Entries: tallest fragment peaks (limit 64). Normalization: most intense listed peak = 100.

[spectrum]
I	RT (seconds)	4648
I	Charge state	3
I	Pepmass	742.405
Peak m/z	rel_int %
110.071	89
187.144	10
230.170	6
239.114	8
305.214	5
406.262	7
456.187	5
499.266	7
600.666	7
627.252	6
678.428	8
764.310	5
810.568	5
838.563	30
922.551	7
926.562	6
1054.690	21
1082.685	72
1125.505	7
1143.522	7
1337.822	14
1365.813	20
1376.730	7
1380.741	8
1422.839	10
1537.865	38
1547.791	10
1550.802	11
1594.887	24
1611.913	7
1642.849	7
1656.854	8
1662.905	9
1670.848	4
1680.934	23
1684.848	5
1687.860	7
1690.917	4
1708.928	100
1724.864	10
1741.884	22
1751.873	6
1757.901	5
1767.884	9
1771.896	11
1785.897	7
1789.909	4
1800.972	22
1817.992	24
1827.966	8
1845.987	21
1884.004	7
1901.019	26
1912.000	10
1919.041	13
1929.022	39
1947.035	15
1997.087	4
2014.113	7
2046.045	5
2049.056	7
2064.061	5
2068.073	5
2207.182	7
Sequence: (+304.21)-TK(+304.21)PFPWGDGNHTLF
Match probability: 99%
Alternative assignments: none
Elemental formula: C93[13C]14H155N21[15N]4O26 | Backbone bonds with an ion: 10 of 13 | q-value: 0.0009 | Protein match: Cytochrome c oxidase subunit 6A1, mitochondrial (Cox6a1, P10818) | Precursor neutral mass: 2224.193 Da | Order not fixed by the main ion series: P3-F4, P5-W6, L13-F14
Labelled peaks: y10 (1143.522); b1 (406.262); b2 (838.563); b4 (1082.685); b6 (1365.813); b7 (1422.839); b8 (1537.865); b9 (1594.887); b10 (1708.928); b11 (1845.987); b12 (1947.035); y4-H2O (499.266); y10-H2O (1125.505); b10-H2O (1690.917); b11-H2O (1827.966); b12-H2O (1929.022); a2 (810.568); a4 (1054.690); a6 (1337.822); a10 (1680.934); a11 (1817.992); a12 (1919.041); internal HT (239.114); internal PWGD (456.187); internal PWGDGN (627.252); imm H (110.071); whole tag (305.214)

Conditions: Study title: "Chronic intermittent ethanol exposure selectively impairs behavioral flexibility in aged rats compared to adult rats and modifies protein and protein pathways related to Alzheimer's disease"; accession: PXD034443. Species sampled: Rattus norvegicus. Sample conditions: material: hippocampus; time: aged (70 weeks old at start); tmt mix: ethanol gavage and water gavage rats; fraction: 16. Digestion protease: trypsin. These spectra were measured on Q Exactive HF.